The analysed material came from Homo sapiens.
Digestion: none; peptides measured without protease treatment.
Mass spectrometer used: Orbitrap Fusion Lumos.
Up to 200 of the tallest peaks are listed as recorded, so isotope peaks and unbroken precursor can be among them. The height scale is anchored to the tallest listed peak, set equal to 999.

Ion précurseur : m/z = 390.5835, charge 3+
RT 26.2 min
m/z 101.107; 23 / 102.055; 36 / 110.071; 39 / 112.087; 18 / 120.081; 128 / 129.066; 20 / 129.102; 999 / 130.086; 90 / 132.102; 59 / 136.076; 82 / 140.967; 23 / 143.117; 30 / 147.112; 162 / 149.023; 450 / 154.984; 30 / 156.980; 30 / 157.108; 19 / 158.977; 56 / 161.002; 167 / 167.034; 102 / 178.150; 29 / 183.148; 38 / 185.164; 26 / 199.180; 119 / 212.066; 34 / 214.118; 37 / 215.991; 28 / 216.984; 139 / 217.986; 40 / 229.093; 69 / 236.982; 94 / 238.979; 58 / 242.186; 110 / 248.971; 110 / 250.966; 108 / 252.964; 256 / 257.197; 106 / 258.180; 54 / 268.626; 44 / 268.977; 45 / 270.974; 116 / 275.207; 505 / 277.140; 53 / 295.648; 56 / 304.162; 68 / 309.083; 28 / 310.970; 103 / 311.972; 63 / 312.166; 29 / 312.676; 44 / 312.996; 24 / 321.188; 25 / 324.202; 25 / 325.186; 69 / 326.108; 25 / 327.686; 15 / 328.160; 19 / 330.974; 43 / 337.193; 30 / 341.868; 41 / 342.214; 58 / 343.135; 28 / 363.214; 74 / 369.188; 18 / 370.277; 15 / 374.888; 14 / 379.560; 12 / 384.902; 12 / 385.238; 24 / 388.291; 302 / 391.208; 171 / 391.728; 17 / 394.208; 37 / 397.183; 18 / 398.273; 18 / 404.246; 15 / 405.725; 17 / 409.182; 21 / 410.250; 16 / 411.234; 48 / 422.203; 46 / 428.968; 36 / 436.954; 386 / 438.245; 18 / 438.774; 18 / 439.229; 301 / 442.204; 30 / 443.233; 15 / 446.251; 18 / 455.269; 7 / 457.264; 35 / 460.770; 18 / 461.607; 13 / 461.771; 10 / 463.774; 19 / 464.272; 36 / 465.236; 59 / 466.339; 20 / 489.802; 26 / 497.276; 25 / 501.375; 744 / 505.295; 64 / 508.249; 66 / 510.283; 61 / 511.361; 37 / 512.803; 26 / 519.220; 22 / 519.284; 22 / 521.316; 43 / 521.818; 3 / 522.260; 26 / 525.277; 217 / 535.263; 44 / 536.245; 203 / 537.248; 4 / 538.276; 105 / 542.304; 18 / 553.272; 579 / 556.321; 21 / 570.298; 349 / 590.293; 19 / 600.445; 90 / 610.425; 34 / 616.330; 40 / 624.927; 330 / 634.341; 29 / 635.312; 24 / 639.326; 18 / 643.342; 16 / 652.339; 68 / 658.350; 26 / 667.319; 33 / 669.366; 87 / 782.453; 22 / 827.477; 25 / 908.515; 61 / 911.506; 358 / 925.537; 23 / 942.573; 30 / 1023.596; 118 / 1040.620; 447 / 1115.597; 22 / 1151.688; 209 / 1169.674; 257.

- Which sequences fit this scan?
  KVNNNVLIKK
Match confidence: 0.99

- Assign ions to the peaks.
  147.112 = y1, 275.207 = y2, 388.291 = y3, 501.375 = y4, 600.445 = y5, 942.573 = y8, 342.214 = b3, 570.298 = b5, 669.366 = b6, 782.453 = b7, 129.102 = y1-H2O, 130.086 = y1-NH3, 257.197 = y2-H2O, 258.180 = y2-NH3, 925.537 = y8-NH3, 324.202 = b3-H2O, 325.186 = b3-NH3, 438.245 = b4-H2O, 439.229 = b4-NH3, 553.272 = b5-NH3, 277.140 = b5-NH3 2+, 652.339 = b6-NH3, 101.107 = a1, 542.304 = a5, 328.160 = VNN internal, 343.135 = NNN internal, 442.204 = VNNN internal